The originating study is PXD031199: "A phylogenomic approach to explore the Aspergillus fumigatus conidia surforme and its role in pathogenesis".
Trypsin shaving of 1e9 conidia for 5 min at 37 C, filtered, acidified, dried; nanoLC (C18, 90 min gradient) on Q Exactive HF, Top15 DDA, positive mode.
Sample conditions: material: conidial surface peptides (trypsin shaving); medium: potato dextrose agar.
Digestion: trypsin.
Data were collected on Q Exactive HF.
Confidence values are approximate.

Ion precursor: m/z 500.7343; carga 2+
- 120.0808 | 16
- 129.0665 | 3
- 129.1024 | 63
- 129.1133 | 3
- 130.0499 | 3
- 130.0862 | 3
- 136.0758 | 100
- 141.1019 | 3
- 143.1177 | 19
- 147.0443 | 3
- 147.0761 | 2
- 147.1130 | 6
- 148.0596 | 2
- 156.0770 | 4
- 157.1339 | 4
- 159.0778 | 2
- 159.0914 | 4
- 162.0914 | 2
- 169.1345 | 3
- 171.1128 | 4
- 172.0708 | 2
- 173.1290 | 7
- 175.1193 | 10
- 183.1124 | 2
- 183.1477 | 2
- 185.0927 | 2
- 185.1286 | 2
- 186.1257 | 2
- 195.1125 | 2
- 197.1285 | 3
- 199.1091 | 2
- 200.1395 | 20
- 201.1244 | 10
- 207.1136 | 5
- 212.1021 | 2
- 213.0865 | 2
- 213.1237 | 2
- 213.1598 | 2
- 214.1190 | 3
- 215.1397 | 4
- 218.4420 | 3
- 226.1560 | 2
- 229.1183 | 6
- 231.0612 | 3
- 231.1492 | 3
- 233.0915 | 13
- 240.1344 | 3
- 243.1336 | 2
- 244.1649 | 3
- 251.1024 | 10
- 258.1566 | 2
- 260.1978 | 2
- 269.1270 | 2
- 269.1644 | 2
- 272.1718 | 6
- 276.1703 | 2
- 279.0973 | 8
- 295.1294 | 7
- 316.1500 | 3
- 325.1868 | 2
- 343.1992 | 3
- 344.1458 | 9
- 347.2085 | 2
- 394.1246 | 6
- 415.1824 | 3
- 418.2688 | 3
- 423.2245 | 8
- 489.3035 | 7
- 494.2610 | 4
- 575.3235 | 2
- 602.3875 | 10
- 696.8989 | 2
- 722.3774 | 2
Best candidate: YDDLAKFE (prob. 0.80)
Measured neutral mass: 999.454 Da
Annotated peaks: 148.0596 (y1); 295.1294 (y2); 423.2245 (y3); 494.2610 (y4); 722.3774 (y6); 279.0973 (b2); 394.1246 (b3); 130.0499 (y1-H2O); 251.1024 (a2); 344.1458 (internal-DDL); 347.2085 (internal-AKF); 415.1824 (internal-DDLA); 120.0808 (immonium F); 136.0758 (immonium Y)